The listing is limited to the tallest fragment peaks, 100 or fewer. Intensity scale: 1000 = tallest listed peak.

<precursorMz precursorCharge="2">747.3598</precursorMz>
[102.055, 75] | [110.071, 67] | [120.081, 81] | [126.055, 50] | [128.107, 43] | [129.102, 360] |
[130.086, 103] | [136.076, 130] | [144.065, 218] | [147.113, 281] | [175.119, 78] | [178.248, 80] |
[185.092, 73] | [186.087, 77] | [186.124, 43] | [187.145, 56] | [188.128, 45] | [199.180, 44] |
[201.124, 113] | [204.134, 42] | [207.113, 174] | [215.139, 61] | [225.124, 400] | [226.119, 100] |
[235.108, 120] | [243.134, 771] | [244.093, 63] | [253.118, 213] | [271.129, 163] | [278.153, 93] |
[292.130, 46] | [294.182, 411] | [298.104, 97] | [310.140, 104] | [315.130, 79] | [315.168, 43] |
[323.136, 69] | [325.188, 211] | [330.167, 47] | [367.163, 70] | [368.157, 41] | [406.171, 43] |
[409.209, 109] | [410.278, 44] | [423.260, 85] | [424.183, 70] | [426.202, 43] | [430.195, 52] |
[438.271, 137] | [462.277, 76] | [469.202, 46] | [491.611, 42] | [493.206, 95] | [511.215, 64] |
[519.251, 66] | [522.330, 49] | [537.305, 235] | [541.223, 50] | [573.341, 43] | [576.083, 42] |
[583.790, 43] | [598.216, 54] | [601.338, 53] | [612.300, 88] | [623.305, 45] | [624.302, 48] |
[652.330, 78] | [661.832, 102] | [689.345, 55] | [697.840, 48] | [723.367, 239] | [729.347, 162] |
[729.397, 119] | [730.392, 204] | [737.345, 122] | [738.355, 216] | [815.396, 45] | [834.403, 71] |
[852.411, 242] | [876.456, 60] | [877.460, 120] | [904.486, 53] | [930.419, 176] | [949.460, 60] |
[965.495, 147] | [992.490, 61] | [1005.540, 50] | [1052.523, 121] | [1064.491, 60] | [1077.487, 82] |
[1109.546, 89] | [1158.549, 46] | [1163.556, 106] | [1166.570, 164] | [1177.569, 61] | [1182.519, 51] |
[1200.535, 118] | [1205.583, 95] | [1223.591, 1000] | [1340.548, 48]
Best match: [Acetyl]-EVGGGSLEADKDFK - 35%
Fragment matches: {"y1": 147.113, "y2": 294.182, "y3": 409.209, "y4": 537.305, "y5": 652.330, "y6": 723.367, "y7": 852.411, "y8": 965.495, "y9": 1052.523, "y10": 1109.546, "y11": 1166.570, "y11++": 583.790, "y12": 1223.591, "y12++": 612.300, "y13++": 661.832, "b2": 271.129, "b12": 1200.535, "y1-H2O": 129.102, "y1-NH3": 130.086, "y7-H2O": 834.403, "y12-H2O": 1205.583, "b2-H2O": 253.118, "b3-H2O": 310.140, "b4-H2O": 367.163, "b5-H2O": 424.183, "b6-H2O": 511.215, "b7-H2O": 624.302, "b12-H2O": 1182.519, "a1": 144.065, "a2": 243.134, "prec-H2O++": 738.355, "internal-SL": 201.124, "internal-ADK": 315.168, "internal-SLE": 330.167, "internal-ADKD": 430.195, "immonium E": 102.055, "immonium F": 120.081}

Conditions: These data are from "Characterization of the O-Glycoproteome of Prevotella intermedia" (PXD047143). This sample is of Prevotella intermedia ATCC 25611 = DSM 20706 origin. The sample: strain: ATCC 25611. Cleaved with trypsin. Instrument of acquisition: Orbitrap Fusion Lumos.